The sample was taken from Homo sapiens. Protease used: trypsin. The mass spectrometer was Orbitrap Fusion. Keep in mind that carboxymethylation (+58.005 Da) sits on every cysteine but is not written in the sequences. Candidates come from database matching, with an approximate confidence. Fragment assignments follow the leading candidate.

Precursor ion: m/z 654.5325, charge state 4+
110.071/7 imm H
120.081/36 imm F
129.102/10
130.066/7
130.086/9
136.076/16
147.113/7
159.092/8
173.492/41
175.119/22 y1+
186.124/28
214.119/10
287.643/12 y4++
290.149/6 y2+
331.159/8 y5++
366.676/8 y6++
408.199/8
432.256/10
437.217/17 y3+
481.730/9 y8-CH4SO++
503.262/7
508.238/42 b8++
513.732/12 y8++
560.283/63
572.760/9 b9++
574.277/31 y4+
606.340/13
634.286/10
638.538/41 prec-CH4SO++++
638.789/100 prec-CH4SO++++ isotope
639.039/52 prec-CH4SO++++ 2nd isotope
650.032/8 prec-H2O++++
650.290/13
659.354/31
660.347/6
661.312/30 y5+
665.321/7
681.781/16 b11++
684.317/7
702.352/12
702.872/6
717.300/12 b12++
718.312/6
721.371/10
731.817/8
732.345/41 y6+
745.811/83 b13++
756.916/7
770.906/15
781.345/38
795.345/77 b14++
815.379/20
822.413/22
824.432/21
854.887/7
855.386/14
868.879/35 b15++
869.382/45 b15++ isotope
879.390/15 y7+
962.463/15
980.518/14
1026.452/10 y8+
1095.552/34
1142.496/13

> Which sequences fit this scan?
{"LRRECPSDECGAGVFM[Oxidation]ASHFDR": "99%"}

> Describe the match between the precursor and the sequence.
The error is +0.4 ppm, given a calculated m/z of 654.5322.

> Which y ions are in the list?
y1, y2, y3, y4, y5, y6, y7 and y8.

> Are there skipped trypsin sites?
No cut occurred after R2 and R3, so the count is 2.

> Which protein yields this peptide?
Ubiquitin-ribosomal protein eS31 fusion protein (RPS27A, P62979), residues 117 to 138.